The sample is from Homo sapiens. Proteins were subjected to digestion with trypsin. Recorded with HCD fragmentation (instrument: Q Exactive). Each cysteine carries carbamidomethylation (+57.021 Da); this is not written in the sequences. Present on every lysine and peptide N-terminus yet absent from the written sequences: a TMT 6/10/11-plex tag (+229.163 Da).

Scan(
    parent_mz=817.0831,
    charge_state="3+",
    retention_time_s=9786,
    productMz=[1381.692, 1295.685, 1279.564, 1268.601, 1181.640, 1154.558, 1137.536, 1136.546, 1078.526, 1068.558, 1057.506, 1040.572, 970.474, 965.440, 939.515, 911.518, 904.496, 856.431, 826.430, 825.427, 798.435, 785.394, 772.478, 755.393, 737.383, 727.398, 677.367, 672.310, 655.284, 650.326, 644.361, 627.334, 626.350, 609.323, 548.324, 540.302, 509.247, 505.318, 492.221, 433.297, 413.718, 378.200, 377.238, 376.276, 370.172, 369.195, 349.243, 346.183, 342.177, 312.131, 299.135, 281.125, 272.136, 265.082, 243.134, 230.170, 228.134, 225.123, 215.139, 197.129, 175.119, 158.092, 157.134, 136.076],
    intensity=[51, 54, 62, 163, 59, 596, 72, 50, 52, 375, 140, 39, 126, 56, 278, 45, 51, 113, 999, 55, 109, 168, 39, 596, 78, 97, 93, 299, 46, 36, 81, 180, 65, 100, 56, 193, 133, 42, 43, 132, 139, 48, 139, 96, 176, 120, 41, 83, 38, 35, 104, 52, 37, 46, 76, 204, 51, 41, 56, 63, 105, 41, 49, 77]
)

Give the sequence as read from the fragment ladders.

At charge 3+, a precursor m/z of 817.0831 gives a neutral mass of 2448.227 Da.

Reading from the C-terminal end, the y series starts at water plus a proton (19.018):
y1 175.119: +156.101 = R
y3 346.183: +171.064 = a gap (could be G + N, in either order)
y4 509.247: +163.064 = Y
y5 672.310: +163.063 = Y
y6 785.394: +113.084 = L/I
y7 856.431: +71.037 = A
y8 970.474: +114.043 = N
y9 1057.506: +87.032 = S
y10 1154.558: +97.052 = P
y11 1268.601: +114.043 = N
y12 1381.692: +113.091 = L/I
Last y ion to MH+: 1067.54 = unidentified residues

For the b series, read from the N-terminus and start from a proton (1.007):
b1 377.238: +376.231 = F with the terminal +229.16
b2 540.302: +163.064 = Y
b3 627.334: +87.032 = S
b4 755.393: +128.059 = Q
b5 826.430: +71.037 = A
b6 939.515: +113.085 = L/I
b7 1068.558: +129.043 = E
b8 1181.640: +113.082 = L/I
b9 1295.685: +114.045 = N

These steps get as far as FYSQALELNPSNALYY[gap 171.064]R, leaving the gaps open. I and L are not distinguished.

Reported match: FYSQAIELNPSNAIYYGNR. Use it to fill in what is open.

171.064 = GN (calculated 171.064)
Whole peptide: calculated 2448.228 Da, measured 2448.227.

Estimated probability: 99%
Peak labels: 136.08 Imm-Y | 158.09 y1-NH3 | 175.12 y1 | 215.14 int IE-CO | 225.12 int IE-H2O | 228.13 int LN | 230.17 tag ion | 243.13 int IE | 272.14 y2-NH3 | 281.13 int NPS-H2O | 299.14 int NPS | 346.18 y3 | 349.24 a1 | 370.17 int PSNA | 377.24 b1 | 492.22 y4-NH3 | 509.25 y4 | 540.30 b2 | 609.32 b3-H2O | 627.33 b3 | 655.28 y5-NH3 | 672.31 y5 | 727.40 a4 | 737.38 b4-H2O | 755.39 b4 | 785.39 y6 | 798.44 a5 | 826.43 b5 | 856.43 y7 | 911.52 a6 | 939.52 b6 | 970.47 y8 | 1057.51 y9 | 1068.56 b7 | 1136.55 y10-H2O | 1137.54 y10-NH3 | 1154.56 y10 | 1181.64 b8 | 1268.60 y11 | 1295.69 b9 | 1381.69 y12